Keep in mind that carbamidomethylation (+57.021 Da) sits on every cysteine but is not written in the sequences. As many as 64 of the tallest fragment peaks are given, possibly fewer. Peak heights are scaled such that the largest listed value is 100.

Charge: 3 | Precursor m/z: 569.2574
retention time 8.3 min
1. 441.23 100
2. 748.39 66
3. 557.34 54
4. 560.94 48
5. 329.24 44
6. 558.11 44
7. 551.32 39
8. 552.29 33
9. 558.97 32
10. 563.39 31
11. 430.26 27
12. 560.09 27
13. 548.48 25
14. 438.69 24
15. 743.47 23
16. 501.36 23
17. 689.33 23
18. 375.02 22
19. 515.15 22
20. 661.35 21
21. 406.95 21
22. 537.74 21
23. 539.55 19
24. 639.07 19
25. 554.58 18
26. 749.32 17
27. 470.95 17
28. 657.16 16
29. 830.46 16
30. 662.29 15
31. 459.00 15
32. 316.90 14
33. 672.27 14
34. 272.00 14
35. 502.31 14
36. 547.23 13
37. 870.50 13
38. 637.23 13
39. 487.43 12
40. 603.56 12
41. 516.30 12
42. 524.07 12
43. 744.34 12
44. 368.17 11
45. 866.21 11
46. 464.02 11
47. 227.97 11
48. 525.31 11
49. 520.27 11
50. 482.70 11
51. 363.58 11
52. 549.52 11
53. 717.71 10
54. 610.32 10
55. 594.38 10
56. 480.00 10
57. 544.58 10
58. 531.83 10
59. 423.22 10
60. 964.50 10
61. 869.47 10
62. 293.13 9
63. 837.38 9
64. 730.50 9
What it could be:
1. GEKGDAGQSQSCATGPR, secure, 99%
PTMs: only the fixed ones
Chemical formula: C65H108N24O28S
Intensity explained: 29%
Cleavages seen: 8 of 16
Protein: Ficolin-1 (FCN1, O00602)
Location: 100-116
Taxon: Homo sapiens
Neutral mass: 1704.750 Da
Assigned peaks:
1. 441.23 100 "?"
2. 748.39 66 "y7"
3. 557.34 54 "?"
4. 560.94 48 "?"
5. 329.24 44 "y3"
6. 558.11 44 "?"
7. 551.32 39 "?"
8. 552.29 33 "?"
9. 558.97 32 "?"
10. 563.39 31 "precursor-H2O^3+"
11. 430.26 27 "y4"
12. 560.09 27 "?"
13. 548.48 25 "?"
14. 438.69 24 "y8^2+"
15. 743.47 23 "b8"
16. 501.36 23 "y5"
17. 689.33 23 "b14^2+"
18. 375.02 22 "?"
19. 515.15 22 "?"
20. 661.35 21 "y6"
21. 406.95 21 "?"
22. 537.74 21 "?"
23. 539.55 19 "?"
24. 639.07 19 "b13^2+"
25. 554.58 18 "?"
26. 749.32 17 "y7 isotope"
27. 470.95 17 "?"
28. 657.16 16 "?"
29. 830.46 16 "b9"
30. 662.29 15 "?"
31. 459.00 15 "?"
32. 316.90 14 "?"
33. 672.27 14 "?"
34. 272.00 14 "?"
35. 502.31 14 "?"
36. 547.23 13 "?"
37. 870.50 13 "?"
38. 637.23 13 "?"
39. 487.43 12 "?"
40. 603.56 12 "b12^2+"
41. 516.30 12 "?"
42. 524.07 12 "?"
43. 744.34 12 "b8 isotope"
44. 368.17 11 "?"
45. 866.21 11 "?"
46. 464.02 11 "?"
47. 227.97 11 "?"
48. 525.31 11 "?"
49. 520.27 11 "?"
50. 482.70 11 "?"
51. 363.58 11 "?"
52. 549.52 11 "?"
53. 717.71 10 "?"
54. 610.32 10 "y12^2+"
55. 594.38 10 "?"
56. 480.00 10 "b10^2+"
57. 544.58 10 "?"
58. 531.83 10 "?"
59. 423.22 10 "?"
60. 964.50 10 "?"
61. 869.47 10 "?"
62. 293.13 9 "?"
63. 837.38 9 "?"
64. 730.50 9 "?"

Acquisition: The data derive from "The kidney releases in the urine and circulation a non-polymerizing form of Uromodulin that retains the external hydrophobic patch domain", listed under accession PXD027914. The sample analysed here came from Homo sapiens. Experimental condition: method: Orbitrap Fusion Lumos, trypsin digest, CID. Digestion was done with trypsin. Fragmentation by CID. Fragment m/z values are accurate only to about 0.5.